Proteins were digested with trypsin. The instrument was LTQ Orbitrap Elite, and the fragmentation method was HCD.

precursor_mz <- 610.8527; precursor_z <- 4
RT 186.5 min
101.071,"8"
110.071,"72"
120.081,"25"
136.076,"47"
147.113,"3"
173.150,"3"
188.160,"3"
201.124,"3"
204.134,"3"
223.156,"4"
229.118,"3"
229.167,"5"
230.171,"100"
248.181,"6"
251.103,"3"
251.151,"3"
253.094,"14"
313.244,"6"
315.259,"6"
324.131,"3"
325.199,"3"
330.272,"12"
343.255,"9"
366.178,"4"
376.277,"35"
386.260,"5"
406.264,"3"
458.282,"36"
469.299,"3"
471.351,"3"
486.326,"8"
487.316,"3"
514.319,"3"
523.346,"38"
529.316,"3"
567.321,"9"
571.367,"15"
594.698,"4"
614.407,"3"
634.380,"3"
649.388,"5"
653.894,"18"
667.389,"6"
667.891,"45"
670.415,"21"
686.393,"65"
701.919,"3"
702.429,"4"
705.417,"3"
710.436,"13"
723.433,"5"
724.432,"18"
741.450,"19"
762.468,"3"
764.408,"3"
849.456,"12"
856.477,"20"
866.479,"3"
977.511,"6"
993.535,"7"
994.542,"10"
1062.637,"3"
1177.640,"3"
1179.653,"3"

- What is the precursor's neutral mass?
  The value is 2439.382 Da, the product of (m/z − 1.00728) and 4.

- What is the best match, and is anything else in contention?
  (+229.16)-IDIDYQK(+229.16)LHDAFFK(+229.16) [confident]

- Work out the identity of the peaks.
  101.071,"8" immonium Q
110.071,"72" immonium H
120.081,"25" immonium F
136.076,"47" immonium Y
147.113,"3" ?
173.150,"3" ?
188.160,"3" ?
201.124,"3" int(DI-CO)
204.134,"3" ?
223.156,"4" int(LH-CO)
229.118,"3" int(DI)
229.167,"5" ?
230.171,"100" whole tag
248.181,"6" ?
251.103,"3" ?
251.151,"3" int(LH)
253.094,"14" int(HD)
313.244,"6" ?
315.259,"6" a1
324.131,"3" int(HDA)
325.199,"3" ?
330.272,"12" ?
343.255,"9" b1
366.178,"4" int(LHD)
376.277,"35" y1
386.260,"5" ?
406.264,"3" ?
458.282,"36" b2
469.299,"3" ?
471.351,"3" int(K(+229.16)L)
486.326,"8" int(QK(+229.16))
487.316,"3" ?
514.319,"3" ?
523.346,"38" y2
529.316,"3" ?
567.321,"9" b10^3
571.367,"15" b3
594.698,"4" ?
614.407,"3" ?
634.380,"3" ?
649.388,"5" int(YQK(+229.16))
653.894,"18" ?
667.389,"6" ?
667.891,"45" b7^2
670.415,"21" y3
686.393,"65" b4
701.919,"3" ?
702.429,"4" ?
705.417,"3" ?
710.436,"13" ?
723.433,"5" y8-H2O^2
724.432,"18" b8^2
741.450,"19" y4
762.468,"3" int(YQK(+229.16)L)
764.408,"3" ?
849.456,"12" b5
856.477,"20" y5
866.479,"3" ?
977.511,"6" b6
993.535,"7" y6
994.542,"10" ?
1062.637,"3" ?
1177.640,"3" ?
1179.653,"3" ?

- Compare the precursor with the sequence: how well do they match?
  From the calculated m/z, 610.8515, an error of +1.9 ppm follows.

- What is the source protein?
  Splicing factor 3B subunit 2 (Sf3b2, Q3UJB0), residues 547 to 560.